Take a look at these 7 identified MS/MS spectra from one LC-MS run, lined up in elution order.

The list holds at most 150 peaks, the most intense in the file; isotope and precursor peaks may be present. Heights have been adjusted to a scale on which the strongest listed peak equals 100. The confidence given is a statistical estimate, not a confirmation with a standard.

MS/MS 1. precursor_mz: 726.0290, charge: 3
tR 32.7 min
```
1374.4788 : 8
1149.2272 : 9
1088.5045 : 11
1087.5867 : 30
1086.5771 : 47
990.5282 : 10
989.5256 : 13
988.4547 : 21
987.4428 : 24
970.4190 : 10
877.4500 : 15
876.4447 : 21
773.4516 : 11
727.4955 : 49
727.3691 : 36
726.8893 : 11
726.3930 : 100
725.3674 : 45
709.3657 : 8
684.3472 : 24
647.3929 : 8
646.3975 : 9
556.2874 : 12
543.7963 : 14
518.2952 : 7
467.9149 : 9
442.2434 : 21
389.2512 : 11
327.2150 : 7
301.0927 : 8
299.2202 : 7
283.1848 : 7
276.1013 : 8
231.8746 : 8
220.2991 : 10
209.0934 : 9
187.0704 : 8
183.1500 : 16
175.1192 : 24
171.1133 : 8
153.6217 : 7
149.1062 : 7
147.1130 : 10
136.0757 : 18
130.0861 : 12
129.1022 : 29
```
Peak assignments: 171.1133 internal AV, 175.1192 y(1), 299.2202 a(3), 327.2150 b(3), 389.2512 y(3), 442.2434 b(4), 518.2952 y(4), 543.7963 y(9)++, 556.2874 b(5), 646.3975 y(5), 684.3472 b(6), 725.3674 precursor+++, 876.4447 y(7), 877.4500 y(7) M+1, 970.4190 b(9)-NH3, 987.4428 b(9), 988.4547 b(9) M+1, 989.5256 y(8), 990.5282 y(8) M+1, 1086.5771 y(9), 1087.5867 y(9) M+1, 1088.5045 b(10)
Rank 1: RAVDNQTSDTPIDDKETIR picked at isotope +2, confident, 99%
Calculated mass: 2173.0611 Da | Cleavages seen: 12 of 18 | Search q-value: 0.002 | Neutral mass: 2175.065 Da (M+2 peak) | Stretches of unproven order: R1-V3, T7-D9, T17-I18

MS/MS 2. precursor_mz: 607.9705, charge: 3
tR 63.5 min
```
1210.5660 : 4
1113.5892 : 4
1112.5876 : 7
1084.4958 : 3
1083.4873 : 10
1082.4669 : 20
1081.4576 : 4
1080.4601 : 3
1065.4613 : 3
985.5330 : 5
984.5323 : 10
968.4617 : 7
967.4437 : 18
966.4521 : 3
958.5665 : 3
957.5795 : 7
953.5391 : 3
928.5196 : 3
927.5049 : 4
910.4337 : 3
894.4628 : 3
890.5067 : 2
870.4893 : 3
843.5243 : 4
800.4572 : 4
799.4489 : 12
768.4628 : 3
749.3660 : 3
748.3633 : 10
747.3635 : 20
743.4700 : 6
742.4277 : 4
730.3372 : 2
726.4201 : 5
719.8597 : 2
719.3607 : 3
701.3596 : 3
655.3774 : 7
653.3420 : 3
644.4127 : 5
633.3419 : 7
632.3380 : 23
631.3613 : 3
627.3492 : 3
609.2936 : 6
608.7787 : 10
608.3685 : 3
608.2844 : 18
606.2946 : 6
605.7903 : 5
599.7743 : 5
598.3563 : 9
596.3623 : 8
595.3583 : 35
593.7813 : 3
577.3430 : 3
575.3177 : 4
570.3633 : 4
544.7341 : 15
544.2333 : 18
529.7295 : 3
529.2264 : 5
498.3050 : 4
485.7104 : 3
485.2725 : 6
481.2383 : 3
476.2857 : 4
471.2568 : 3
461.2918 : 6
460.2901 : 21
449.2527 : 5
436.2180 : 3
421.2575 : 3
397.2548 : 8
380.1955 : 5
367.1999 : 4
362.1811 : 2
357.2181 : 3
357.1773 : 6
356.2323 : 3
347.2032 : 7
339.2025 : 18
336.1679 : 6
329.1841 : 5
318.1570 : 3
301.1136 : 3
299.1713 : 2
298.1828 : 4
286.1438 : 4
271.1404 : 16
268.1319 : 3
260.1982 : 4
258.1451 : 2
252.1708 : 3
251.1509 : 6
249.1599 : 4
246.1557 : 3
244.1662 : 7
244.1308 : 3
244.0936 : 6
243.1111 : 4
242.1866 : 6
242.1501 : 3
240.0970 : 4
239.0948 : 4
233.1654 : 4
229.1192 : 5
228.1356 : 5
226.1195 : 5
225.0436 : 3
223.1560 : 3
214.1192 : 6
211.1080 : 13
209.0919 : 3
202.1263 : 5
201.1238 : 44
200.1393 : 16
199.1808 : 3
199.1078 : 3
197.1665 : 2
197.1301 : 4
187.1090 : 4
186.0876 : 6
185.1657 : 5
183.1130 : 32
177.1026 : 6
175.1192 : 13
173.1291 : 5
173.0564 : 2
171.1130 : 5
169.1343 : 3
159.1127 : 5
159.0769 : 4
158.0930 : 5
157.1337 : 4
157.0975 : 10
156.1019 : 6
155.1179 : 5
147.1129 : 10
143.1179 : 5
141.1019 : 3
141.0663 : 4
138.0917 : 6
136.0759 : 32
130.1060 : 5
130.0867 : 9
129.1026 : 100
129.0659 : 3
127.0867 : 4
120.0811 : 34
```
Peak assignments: 136.0759 imm(Y), 158.0930 y(1)-NH3, 175.1192 y(1), 201.1238 a(2), 202.1263 a(2) M+1, 211.1080 b(2)-H2O, 229.1192 b(2), 246.1557 y(2), 258.1451 a(3), 268.1319 b(3)-H2O, 271.1404 internal GVN, 286.1438 b(3), 347.2032 y(3), 356.2323 internal NLK, 367.1999 b(4)-H2O, 460.2901 y(4), 461.2918 y(4) M+1, 471.2568 internal NLKD, 481.2383 b(5)-H2O, 575.3177 y(5), 605.7903 y(11)++, 606.2946 y(11)++ M+1, 632.3380 y(6), 633.3419 y(6) M+1, 719.3607 y(13)++, 719.8597 y(13)++ M+1, 730.3372 y(7)-NH3, 747.3635 y(7), 748.3633 y(7) M+1, 749.3660 y(7) M+2, 894.4628 b(9)-H2O, 910.4337 y(8), 967.4437 y(9), 1065.4613 y(10)-NH3, 1082.4669 y(10), 1210.5660 y(11)
Rank 1: EVGVNLKDGYN[Deamidated]GDLTAR, confident, 99%
Calculated mass: 1820.8905 Da | Precursor mass error: -0.4 ppm | Cleavages seen: 14 of 16 | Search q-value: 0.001 | Neutral mass: 1820.890 Da | Stretches of unproven order: E1-V2, N5-L6

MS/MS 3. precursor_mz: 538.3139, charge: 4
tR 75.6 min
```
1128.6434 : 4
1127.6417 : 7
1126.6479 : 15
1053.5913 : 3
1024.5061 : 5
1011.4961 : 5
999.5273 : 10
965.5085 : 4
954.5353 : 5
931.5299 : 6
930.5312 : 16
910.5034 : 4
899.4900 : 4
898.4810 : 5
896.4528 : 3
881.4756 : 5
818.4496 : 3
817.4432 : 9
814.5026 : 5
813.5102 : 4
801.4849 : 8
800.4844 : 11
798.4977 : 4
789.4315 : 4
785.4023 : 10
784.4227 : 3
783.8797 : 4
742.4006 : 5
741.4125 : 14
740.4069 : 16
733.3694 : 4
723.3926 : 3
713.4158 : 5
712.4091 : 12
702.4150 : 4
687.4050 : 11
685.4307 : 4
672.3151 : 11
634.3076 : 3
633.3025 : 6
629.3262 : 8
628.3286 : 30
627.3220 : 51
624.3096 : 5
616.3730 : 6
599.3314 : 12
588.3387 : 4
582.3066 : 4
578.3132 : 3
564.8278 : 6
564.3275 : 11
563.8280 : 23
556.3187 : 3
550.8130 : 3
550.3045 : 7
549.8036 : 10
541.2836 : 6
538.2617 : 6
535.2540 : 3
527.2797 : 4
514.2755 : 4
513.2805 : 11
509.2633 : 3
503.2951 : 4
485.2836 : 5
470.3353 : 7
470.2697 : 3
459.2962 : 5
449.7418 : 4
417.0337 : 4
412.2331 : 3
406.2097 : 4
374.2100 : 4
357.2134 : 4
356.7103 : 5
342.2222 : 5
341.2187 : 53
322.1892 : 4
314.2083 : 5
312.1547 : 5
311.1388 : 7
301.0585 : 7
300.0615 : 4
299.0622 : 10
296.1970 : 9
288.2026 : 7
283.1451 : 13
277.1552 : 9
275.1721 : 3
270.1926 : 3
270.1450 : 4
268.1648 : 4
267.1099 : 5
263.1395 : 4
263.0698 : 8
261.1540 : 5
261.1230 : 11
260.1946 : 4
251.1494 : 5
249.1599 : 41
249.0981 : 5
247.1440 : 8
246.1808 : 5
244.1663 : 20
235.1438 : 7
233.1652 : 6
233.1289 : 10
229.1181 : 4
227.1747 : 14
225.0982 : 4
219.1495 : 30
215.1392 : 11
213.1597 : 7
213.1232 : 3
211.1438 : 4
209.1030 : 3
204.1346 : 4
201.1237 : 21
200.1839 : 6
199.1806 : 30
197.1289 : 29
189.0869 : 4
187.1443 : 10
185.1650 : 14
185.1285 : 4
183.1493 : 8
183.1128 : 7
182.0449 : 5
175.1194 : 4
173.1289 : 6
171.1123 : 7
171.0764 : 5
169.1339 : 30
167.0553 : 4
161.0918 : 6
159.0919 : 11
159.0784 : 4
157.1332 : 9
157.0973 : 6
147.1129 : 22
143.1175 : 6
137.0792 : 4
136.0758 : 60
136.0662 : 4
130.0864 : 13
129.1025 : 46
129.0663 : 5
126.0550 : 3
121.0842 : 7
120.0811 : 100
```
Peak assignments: 129.1025 y(1)-H2O, 130.0864 y(1)-NH3, 147.1129 y(1), 173.1289 y(3)++, 246.1808 y(2), 270.1926 b(2), 459.2962 y(4), 485.2836 a(4), 503.2951 b(9)-H2O++, 513.2805 b(4), 563.8280 y(10)++, 564.3275 y(10)++ M+1, 564.8278 y(10)++ M+2, 599.3314 a(5), 627.3220 b(5), 628.3286 b(5) M+1, 629.3262 b(5) M+2, 702.4150 y(6), 712.4091 a(6), 713.4158 a(6) M+1, 740.4069 b(6), 741.4125 b(6) M+1, 817.4432 y(7), 818.4496 y(7) M+1, 930.5312 y(8), 931.5299 y(8) M+1, 1126.6479 y(10), 1127.6417 y(10) M+1, 1128.6434 y(10) M+2
Rank 1: IRENNIVAIPVIDDKNVVK picked at isotope +1, confident, 99%
Calculated mass: 2148.2267 Da | Cleavages seen: 12 of 18 | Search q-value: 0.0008 | Neutral mass: 2149.226 Da (M+1 peak) | Stretches of unproven order: I1-R2, E3-N4, V7-I9, P10-V11, D14-K15

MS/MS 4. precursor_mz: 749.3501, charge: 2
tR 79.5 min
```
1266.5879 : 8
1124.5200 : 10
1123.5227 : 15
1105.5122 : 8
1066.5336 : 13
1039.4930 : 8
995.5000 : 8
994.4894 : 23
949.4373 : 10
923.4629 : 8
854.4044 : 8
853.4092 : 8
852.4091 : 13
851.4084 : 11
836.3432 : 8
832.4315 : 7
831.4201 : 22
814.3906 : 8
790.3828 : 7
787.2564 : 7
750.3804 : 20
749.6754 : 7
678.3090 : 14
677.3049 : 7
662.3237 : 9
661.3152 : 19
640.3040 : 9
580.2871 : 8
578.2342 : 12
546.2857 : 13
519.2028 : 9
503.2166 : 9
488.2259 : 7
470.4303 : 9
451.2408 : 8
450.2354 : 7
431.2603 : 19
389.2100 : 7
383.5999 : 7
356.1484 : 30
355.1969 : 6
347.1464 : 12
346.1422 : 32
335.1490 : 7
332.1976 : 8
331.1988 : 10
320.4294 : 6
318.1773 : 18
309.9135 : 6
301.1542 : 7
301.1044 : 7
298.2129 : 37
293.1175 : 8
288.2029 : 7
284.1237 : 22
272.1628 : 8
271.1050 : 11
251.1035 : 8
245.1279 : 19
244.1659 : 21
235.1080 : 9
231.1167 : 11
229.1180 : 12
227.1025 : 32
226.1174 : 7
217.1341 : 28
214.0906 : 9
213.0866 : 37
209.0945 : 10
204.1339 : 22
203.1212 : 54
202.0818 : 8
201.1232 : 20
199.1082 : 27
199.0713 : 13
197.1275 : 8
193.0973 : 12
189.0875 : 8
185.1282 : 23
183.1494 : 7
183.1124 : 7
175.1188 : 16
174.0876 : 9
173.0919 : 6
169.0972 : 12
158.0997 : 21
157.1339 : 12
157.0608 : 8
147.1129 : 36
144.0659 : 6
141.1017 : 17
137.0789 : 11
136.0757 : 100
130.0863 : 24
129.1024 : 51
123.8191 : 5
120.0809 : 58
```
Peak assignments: 120.0809 imm(F), 129.1024 y(1)-H2O, 130.0863 y(1)-NH3, 136.0757 imm(Y), 137.0789 imm(Y) M+1, 147.1129 y(1), 204.1339 y(2), 217.1341 a(2), 245.1279 b(2), 301.1542 y(3)-NH3, 318.1773 y(3), 431.2603 y(4), 503.2166 b(4), 546.2857 y(5), 661.3152 y(6), 662.3237 y(6) M+1, 814.3906 y(8)-NH3, 831.4201 y(8), 994.4894 y(9), 995.5000 y(9) M+1, 1105.5122 y(10)-H2O, 1123.5227 y(10), 1124.5200 y(10) M+1
Rank 1: FPEEYGIDDLNGK picked at isotope +1, confident, 99%
Calculated mass: 1495.6831 Da | Cleavages seen: 10 of 12 | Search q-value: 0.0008 | Neutral mass: 1496.686 Da (M+1 peak) | Stretches of unproven order: F1-P2, G6-I7

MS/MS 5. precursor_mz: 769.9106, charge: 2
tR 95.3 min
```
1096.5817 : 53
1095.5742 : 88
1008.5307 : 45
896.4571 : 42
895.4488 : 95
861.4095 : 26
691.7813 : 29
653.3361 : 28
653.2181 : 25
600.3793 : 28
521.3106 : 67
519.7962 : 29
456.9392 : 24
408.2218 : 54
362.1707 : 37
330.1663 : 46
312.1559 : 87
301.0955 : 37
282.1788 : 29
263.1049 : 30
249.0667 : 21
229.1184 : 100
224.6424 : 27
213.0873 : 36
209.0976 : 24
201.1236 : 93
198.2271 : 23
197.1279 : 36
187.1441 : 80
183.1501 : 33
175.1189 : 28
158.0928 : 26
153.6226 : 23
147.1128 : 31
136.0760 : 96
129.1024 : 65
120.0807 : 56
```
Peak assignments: 120.0807 imm(F), 129.1024 y(1)-H2O, 147.1128 y(1), 201.1236 a(2), 229.1184 b(2), 312.1559 b(3)-H2O, 330.1663 b(3), 408.2218 y(4), 521.3106 y(5), 895.4488 y(9), 896.4571 y(9) M+1, 1008.5307 y(10), 1095.5742 y(11), 1096.5817 y(11) M+1
Rank 1: VETISLSATDIGGFK picked at isotope +1, confident, 99%
Calculated mass: 1536.8035 Da | Cleavages seen: 8 of 14 | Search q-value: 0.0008 | Neutral mass: 1537.807 Da (M+1 peak) | Stretches of unproven order: V1-E2, S7-D10, G12-F14

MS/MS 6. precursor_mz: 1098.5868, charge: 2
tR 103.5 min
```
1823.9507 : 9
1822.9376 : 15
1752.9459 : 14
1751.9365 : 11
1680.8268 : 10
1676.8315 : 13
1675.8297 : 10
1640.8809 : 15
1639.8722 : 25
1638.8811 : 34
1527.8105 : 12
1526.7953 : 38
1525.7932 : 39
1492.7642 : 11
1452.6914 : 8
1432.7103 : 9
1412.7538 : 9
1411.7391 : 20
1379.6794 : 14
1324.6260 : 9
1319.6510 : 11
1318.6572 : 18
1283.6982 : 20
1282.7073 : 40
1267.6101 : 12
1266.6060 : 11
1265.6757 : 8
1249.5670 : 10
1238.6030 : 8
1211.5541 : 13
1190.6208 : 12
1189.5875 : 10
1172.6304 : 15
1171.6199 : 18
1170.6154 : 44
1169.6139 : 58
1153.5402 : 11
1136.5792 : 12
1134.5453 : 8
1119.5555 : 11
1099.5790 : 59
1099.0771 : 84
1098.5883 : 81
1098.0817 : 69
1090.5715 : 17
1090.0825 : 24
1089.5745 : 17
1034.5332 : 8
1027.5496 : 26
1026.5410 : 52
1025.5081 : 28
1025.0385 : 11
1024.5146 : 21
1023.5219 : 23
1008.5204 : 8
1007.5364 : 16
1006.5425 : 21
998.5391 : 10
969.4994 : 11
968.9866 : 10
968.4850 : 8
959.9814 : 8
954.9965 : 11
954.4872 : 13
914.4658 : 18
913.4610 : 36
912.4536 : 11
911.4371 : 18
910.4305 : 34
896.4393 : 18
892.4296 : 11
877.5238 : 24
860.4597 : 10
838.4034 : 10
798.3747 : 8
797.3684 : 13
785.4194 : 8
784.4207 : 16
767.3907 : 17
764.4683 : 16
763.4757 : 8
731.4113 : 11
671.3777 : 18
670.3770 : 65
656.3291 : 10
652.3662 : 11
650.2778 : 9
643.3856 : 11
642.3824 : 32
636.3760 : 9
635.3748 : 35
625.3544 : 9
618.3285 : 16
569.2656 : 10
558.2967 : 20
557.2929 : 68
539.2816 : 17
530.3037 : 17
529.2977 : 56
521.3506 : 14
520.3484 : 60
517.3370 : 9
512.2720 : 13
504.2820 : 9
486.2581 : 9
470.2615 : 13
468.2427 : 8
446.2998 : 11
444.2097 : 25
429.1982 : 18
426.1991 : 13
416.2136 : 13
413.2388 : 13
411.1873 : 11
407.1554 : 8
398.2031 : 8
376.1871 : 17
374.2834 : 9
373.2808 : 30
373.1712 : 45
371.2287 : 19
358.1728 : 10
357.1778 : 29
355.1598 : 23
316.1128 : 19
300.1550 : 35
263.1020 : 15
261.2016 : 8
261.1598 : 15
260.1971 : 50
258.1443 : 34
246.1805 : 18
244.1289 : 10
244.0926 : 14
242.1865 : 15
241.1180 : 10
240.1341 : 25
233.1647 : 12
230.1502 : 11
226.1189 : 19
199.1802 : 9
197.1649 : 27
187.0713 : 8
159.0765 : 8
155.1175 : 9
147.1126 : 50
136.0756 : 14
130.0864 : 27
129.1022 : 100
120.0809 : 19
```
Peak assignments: 120.0809 imm(F), 129.1022 y(1)-H2O, 130.0864 y(1)-NH3, 136.0756 imm(Y), 147.1126 y(1), 159.0765 internal DA-CO, 187.0713 internal DA, 230.1502 a(2), 233.1647 internal FL-CO, 240.1341 b(2)-H2O, 241.1180 b(2)-NH3, 242.1865 y(2)-H2O, 244.0926 internal NE, 244.1289 internal KD, 258.1443 b(2), 260.1971 y(2), 261.1598 internal FL, 261.2016 y(2) M+1, 263.1020 internal DF, 300.1550 internal DAL, 316.1128 internal EDA, 355.1598 b(3)-H2O, 357.1778 internal LNE, 358.1728 internal NKD, 373.1712 b(3), 373.2808 y(3), 374.2834 y(3) M+1, 376.1871 internal DFL, 407.1554 internal YEN, 413.2388 internal DALL, 416.2136 a(4), 426.1991 b(4)-H2O, 429.1982 internal EDAL, 444.2097 b(4), 470.2615 internal LLNE, 504.2820 internal KDFL, 520.3484 y(4), 521.3506 y(4) M+1, 529.2977 a(5), 530.3037 a(5) M+1, 539.2816 b(5)-H2O, 557.2929 b(5), 558.2967 b(5) M+1, 635.3748 y(5), 636.3760 y(5) M+1, 642.3824 a(6), 643.3856 a(6) M+1, 652.3662 b(6)-H2O, 670.3770 b(6), 671.3777 b(6) M+1, 763.4757 y(6), 767.3907 b(7)-NH3, 784.4207 b(7), 785.4194 b(7) M+1, 838.4034 b(14)++, 877.5238 y(7), 896.4393 b(8)-NH3, 913.4610 b(8), 914.4658 b(8) M+1, 959.9814 b(16)-NH3++, 968.4850 b(16)++, 968.9866 b(16)++ M+1, 1006.5425 y(8), 1008.5204 b(9)-H2O, 1025.0385 b(17)++, 1025.5081 y(17)-NH3++, 1026.5410 b(9), 1027.5496 b(9) M+1, 1089.5745 precursor-NH3++, 1090.0825 precursor-NH3++ M+1, 1098.0817 precursor++, 1098.5883 precursor++ M+1, 1169.6139 y(9), 1170.6154 y(9) M+1, 1171.6199 y(9) M+2, 1172.6304 y(9) M+3, 1189.5875 b(10), 1265.6757 y(10)-NH3, 1282.7073 y(10), 1318.6572 b(11), 1319.6510 b(11) M+1, 1411.7391 y(11), 1412.7538 y(11) M+1, 1432.7103 b(12), 1525.7932 y(12), 1526.7953 y(12) M+1, 1527.8105 y(12) M+2, 1638.8811 y(13), 1639.8722 y(13) M+1, 1640.8809 y(13) M+2, 1675.8297 b(14), 1676.8315 b(14) M+1, 1751.9365 y(14), 1752.9459 y(14) M+1
Rank 1: KEDALLNEIYENKDFLIK picked at isotope +1, confident, 99%
Calculated mass: 2194.1522 Da | Cleavages seen: 16 of 17 | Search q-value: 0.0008 | Neutral mass: 2195.159 Da (M+1 peak) | Stretches of unproven order: K1-E2

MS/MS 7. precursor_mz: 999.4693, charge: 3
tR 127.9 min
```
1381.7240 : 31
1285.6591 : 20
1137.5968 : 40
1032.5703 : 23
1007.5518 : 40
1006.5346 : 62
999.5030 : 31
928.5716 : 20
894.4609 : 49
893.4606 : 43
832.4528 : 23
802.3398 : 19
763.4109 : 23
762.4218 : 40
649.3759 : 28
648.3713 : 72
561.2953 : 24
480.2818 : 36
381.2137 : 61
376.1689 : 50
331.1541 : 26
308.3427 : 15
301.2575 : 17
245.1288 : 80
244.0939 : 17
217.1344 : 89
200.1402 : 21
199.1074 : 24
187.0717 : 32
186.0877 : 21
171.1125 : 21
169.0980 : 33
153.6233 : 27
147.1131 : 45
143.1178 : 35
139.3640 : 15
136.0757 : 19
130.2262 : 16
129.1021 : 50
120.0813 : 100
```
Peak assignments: 120.0813 imm(F), 129.1021 y(1)-H2O, 136.0757 imm(Y), 143.1178 a(2), 147.1131 y(1), 171.1125 b(2), 200.1402 y(2)-H2O, 381.2137 y(3), 480.2818 y(4), 648.3713 y(6), 649.3759 y(6) M+1, 762.4218 y(7), 893.4606 y(8), 894.4609 y(8) M+1, 1006.5346 y(9)
Rank 1: GIVDPEATFSSC[Carbamidomethyl]FGEPFM[Oxidation]LMNPAVYAK picked at isotope +2, fairly confident, 85%; else GIVDP[Oxidation]EATFSSC[Carbamidomethyl]FGEPFMLMNPAVYAK picked at isotope +2, doubtful, 5%
Calculated mass: 2993.3649 Da | Cleavages seen: 8 of 26 | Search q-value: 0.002 | Neutral mass: 2995.386 Da (M+2 peak) | Stretches of unproven order: G1-I2, V3-M18, P22-A23, Y25-A26

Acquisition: Sample details: organism: Clostridium kluyveri-dominated enrichment culture; material: cell pellet; medium: mineral medium. Digestion of the proteins employed trypsin. MS/MS on Q Exactive, fragmentation by HCD.